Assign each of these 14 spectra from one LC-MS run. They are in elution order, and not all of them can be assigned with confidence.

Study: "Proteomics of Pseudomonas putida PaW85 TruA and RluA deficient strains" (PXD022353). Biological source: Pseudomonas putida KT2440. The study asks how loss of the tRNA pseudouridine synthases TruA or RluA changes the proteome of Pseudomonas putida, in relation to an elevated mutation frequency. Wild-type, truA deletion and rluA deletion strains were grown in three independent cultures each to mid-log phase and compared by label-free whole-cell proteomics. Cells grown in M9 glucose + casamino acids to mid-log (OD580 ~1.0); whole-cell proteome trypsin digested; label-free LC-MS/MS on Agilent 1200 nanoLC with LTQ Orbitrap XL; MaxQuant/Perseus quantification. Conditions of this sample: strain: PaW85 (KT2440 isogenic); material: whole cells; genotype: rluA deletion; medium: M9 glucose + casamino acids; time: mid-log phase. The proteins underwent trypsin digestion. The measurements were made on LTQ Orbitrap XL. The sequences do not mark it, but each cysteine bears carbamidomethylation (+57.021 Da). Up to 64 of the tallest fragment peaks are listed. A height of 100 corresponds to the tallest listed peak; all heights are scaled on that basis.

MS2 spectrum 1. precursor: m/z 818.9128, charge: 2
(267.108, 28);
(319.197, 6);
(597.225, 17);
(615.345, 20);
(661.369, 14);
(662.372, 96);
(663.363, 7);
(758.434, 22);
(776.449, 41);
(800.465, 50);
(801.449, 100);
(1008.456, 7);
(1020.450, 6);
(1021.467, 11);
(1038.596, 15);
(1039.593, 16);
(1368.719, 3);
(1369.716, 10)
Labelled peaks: 319.197 y3+; 615.345 y6+; 1038.596 y11+; 1368.719 y15+; 267.108 b2+; 597.225 b6+; 1039.593 y11+ M+1; 1369.716 y15+ M+1
Peptide matches:
1. HEGDSAPLAAAPAQTAK selected as M+2 (good, 90%)
Formula: C69H111N21O25; Explained intensity: 24%; Bond coverage: 4 of 16; Residues whose order the peaks leave open: H1-E2, G3-A6, P7-A11, P12-Q14, T15-K17

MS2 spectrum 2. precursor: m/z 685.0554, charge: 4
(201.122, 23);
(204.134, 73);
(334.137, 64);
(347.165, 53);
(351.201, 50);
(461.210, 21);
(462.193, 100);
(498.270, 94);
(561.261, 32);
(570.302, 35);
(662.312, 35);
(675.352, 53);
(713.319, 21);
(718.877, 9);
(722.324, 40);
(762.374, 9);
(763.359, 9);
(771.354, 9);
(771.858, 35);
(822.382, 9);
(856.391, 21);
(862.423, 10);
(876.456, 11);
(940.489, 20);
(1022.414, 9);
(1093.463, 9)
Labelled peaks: 347.165 y3+; 462.193 y4+; 561.261 y5+; 662.312 y6+; 862.423 y8+; 722.324 y13++; 771.858 y14++; 822.382 y15++; 1022.414 b9+; 1093.463 b10+; 713.319 y13-H2O++; 201.122 internal TV; 334.137 internal FDA
Peptide matches:
1. YDSVHGTFDATVEADHESLTVN[Deamidated]GDR selected as M+1 (fair, 70%)

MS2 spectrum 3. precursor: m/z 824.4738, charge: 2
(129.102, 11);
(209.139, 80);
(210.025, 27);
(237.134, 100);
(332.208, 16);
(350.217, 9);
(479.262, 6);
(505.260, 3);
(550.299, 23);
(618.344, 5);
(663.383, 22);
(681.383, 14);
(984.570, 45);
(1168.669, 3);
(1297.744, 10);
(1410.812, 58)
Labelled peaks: 505.260 y4+; 618.344 y5+; 984.570 y9+; 1297.744 y12+; 1410.812 y13+; 237.134 b2+; 350.217 b3+; 479.262 b4+; 550.299 b5+; 663.383 b6+; 129.102 y1-H2O+; 332.208 b3-H2O+; 209.139 a2+
Peptide matches:
1. HVIEALPLGVIKDDK selected as M+1 (firm, 99%)
Formula: C75H127N19O22; Explained intensity: 90%; Bond coverage: 7 of 14; Residues whose order the peaks leave open: H1-V2, P7-V10, K12-K15

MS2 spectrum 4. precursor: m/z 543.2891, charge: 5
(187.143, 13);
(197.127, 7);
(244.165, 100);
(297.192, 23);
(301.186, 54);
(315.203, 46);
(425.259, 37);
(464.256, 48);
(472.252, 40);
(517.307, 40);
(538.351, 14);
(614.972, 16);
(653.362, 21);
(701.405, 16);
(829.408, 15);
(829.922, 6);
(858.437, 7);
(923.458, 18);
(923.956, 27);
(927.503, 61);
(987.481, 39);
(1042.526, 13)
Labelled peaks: 425.259 y3+; 538.351 y4+; 701.405 y5+; 927.503 y7+; 464.256 y7++; 1042.526 y8+; 829.408 y13++; 923.458 y15++; 197.127 b2+; 653.362 internal PKEQLG; 923.956 y15++ M+1
Peptide matches:
1. VPKEQLGISTTTYHLDPEYLHIR selected as M+2 (good, 90%)
Formula: C123H192N32O37; Explained intensity: 42%; Bond coverage: 8 of 22; Residues whose order the peaks leave open: V1-P2, K3-I8, S9-T10, T11-L15, P17-E18, H21-R23

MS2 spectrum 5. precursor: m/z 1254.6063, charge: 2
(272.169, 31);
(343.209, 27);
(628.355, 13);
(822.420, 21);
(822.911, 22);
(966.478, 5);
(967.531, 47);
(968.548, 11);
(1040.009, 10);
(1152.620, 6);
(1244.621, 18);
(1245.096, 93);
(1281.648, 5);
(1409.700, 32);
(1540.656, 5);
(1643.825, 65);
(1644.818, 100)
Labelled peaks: 272.169 y2+; 343.209 y3+; 628.355 y5+; 967.531 y8+; 1152.620 y10+; 1281.648 y11+; 1409.700 y13+; 1643.825 y15+; 822.420 y15++; 1244.621 precursor-H2O++; 1245.096 precursor-NH3++; 1644.818 y15+ M+1
Peptide matches:
1. EVEAFTGEPHGAEGQPLEWVAPR selected as M+2 (good, 90%)
Formula: C112H164N30O36; Explained intensity: 89%; Bond coverage: 8 of 22; Residues whose order the peaks leave open: E1-E8, P9-H10, G11-A12, G14-Q15, P16-E18, W19-V20, P22-R23

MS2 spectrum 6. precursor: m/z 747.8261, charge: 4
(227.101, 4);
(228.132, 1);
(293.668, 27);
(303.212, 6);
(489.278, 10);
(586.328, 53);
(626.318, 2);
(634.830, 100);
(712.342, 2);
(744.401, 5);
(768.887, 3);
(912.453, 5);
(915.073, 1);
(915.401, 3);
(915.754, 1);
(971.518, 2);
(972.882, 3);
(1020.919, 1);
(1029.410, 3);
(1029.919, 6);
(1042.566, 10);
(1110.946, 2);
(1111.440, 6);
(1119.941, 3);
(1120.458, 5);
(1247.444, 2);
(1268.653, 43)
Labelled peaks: 303.212 y2+; 489.278 y4+; 586.328 y5+; 293.668 y5++; 912.453 y7+; 712.342 y11++; 768.887 y12++; 915.073 y21+++; 1119.941 b17++; 1247.444 b10-H2O+; 972.882 b15-H2O++; 1029.410 b16-H2O++; 1029.919 b16-NH3++; 1110.946 b17-H2O++; 1111.440 b17-NH3++; 915.401 y21+++ M+1
Peptide matches:
1. EDFEDRDDENWLCHTLYYPGEKR selected as M+1 (good, 90%)
Formula: C130H183N35O45S; Explained intensity: 44%; Bond coverage: 8 of 22; Residues whose order the peaks leave open: E1-D2, F3-W11, C13-L16, G20-E21, K22-R23

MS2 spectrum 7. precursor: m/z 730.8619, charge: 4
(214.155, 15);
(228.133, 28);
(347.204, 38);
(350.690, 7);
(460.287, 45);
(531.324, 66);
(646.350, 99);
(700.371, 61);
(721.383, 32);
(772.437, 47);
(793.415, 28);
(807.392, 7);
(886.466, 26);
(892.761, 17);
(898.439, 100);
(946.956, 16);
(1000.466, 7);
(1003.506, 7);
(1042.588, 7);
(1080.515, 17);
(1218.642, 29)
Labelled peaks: 347.204 y3+; 460.287 y4+; 531.324 y5+; 646.350 y6+; 793.415 y7+; 946.956 y17++; 1003.506 y18++; 898.439 y24+++; 228.133 b2+
Peptide matches:
1. NITDIDDKIINRANEN[Deamidated]GETFDALTAR (fair, 65%)
2. NITDIDDKIINRAN[Deamidated]ENGETFDALTAR (speculative, 10%)
3. NITDIDDKIIN[Deamidated]RANENGETFDALTAR (speculative, 10%)
Localization is not certain.

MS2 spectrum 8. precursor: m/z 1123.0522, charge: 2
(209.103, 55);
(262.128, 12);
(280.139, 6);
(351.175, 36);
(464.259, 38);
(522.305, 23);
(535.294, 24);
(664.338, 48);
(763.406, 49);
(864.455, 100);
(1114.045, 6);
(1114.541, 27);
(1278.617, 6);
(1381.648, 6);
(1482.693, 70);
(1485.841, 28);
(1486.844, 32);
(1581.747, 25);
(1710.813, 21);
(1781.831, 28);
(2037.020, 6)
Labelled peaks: 522.305 y4+; 864.455 y8+; 1278.617 y12+; 1482.693 y14+; 1581.747 y15+; 1710.813 y16+; 1781.831 y17+; 2037.020 y20+; 209.103 b2+; 280.139 b3+; 351.175 b4+; 464.259 b5+; 535.294 b6+; 664.338 b7+; 763.406 b8+; 1381.648 b14+; 262.128 b3-H2O+; 1114.045 precursor-H2O++; 1114.541 precursor-NH3++
Peptide matches:
1. HAAALAEVGFNANN[Deamidated]GIGDLYAR (good, 90%)
Formula: C98H149N29O32; Explained intensity: 91%; Bond coverage: 10 of 21; Residues whose order the peaks leave open: H1-A2, G9-F10, N11-N14, G15-D18, L19-R22

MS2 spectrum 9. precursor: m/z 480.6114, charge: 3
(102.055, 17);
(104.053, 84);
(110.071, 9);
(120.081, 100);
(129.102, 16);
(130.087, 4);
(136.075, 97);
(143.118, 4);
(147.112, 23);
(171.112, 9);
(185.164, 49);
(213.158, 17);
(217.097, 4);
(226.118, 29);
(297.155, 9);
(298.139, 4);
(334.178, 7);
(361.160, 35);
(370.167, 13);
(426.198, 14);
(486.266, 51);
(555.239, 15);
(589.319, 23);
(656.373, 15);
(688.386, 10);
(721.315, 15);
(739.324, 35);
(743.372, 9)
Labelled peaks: 147.112 y1+; 589.319 y5+; 688.386 y6+; 213.158 b2+; 129.102 y1-H2O+; 130.087 y1-NH3+; 185.164 a2+; 102.055 imm. E
Peptide matches:
1. IVPQAELVEEALK selected as M+1 (good, 90%)
Formula: C65H111N15O21; Explained intensity: 22%; Bond coverage: 4 of 12; Residues whose order the peaks leave open: I1-V2, P3-L7, E9-L12

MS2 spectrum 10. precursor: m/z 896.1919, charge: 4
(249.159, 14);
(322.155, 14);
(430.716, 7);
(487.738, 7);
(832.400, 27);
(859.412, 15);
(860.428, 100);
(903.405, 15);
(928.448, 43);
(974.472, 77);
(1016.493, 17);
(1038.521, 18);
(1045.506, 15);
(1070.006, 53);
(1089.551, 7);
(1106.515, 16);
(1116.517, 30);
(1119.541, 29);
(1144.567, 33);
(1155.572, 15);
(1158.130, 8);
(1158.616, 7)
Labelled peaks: 860.428 y8+; 430.716 y8++; 974.472 y9+; 487.738 y9++; 1144.567 y11+; 1038.521 y20++; 928.448 b16++; 1070.006 b19++; 1119.541 b20++
Peptide matches:
1. DKMVEEM[Oxidation]GLELITHVNPEGVAQGINPFTHGSSK selected as M+1 (tentative, 45%)
2. DKM[Oxidation]VEEMGLELITHVNPEGVAQGINPFTHGSSK selected as M+1 (tentative, 45%)
Localization is not certain.

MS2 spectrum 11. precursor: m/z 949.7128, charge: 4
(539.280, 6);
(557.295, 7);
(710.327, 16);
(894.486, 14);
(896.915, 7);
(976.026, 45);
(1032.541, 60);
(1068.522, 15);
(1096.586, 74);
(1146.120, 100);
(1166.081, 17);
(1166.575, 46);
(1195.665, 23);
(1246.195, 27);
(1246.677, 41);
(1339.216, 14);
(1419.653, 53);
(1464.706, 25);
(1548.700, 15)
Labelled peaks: 1419.653 y12+; 710.327 y12++; 1548.700 y13+; 896.915 y15++; 1166.081 y21++; 1464.706 b13+; 1166.575 y21++ M+1
Peptide matches:
1. LIDFGFHAPTMSFPVAGTLMIEPTESESKEELDR selected as M+1 (tentative, 60%)

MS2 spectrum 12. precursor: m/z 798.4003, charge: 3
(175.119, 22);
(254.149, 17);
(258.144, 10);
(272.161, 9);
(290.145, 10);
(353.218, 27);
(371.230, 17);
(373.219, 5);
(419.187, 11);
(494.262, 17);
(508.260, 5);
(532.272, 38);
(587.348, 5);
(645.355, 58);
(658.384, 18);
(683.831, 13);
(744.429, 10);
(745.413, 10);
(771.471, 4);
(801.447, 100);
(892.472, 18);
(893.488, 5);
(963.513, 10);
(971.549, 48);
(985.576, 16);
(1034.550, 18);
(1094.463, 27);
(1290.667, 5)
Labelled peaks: 175.119 y1+; 290.145 y2+; 419.187 y3+; 532.272 y4+; 645.355 y5+; 744.429 y6+; 801.447 y7+; 971.549 y9+; 1290.667 y12+; 272.161 b3+; 371.230 b4+; 254.149 b3-H2O+; 353.218 b4-H2O+
Peptide matches:
1. GLTVVSN[Deamidated]NCGVDGFGLGVLLEDR selected as M+1 (speculative, 35%)
2. GLTVVSNN[Deamidated]CGVDGFGLGVLLEDR selected as M+1 (speculative, 35%)
3. GLTVVSNNCGVDGFGLGVLLEDR selected as M+2 (speculative, 20%)
Deamidation and a 13C precursor both add about 1 Da.

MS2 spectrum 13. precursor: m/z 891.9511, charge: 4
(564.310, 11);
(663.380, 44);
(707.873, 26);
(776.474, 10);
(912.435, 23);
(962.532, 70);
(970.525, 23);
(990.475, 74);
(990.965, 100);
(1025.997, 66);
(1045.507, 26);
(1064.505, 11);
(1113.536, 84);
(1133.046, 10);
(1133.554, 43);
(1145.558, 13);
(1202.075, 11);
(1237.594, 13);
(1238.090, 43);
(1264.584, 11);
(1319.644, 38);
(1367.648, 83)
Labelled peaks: 564.310 y4+; 663.380 y5+; 776.474 y6+; 962.532 y8+; 990.475 y17++; 1025.997 y18++; 1133.046 y20++; 707.873 b13++; 1133.554 y20++ M+1
Peptide matches:
1. LLSEDQVKTTLADVAGCDEAKEEVGELVEFLR selected as M+1 (good, 90%)
Formula: C153H251N39O56S; Explained intensity: 42%; Bond coverage: 8 of 31; Residues whose order the peaks leave open: L1-A12, G16-V24, G25-E26, E29-R32

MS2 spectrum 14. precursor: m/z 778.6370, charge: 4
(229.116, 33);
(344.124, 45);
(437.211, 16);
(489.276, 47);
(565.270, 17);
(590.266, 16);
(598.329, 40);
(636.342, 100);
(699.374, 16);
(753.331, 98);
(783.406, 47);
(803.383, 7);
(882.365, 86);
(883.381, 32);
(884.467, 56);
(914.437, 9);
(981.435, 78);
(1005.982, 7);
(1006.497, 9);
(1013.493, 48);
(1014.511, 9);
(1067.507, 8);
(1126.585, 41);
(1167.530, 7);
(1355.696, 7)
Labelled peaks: 489.276 y4+; 636.342 y5+; 783.406 y6+; 884.467 y7+; 1013.493 y8+; 1126.585 y9+; 803.383 b7+; 1067.507 b9+; 229.116 internal VE; 344.124 internal PMD
Peptide matches:
1. VVLFNDDYTPMDFVVEVLETFFSLNR selected as M+2 (good, 90%)
Formula: C145H213N31O43S; Explained intensity: 49%; Bond coverage: 8 of 25; Residues whose order the peaks leave open: V1-D7, Y8-T9, P10-V17, S23-R26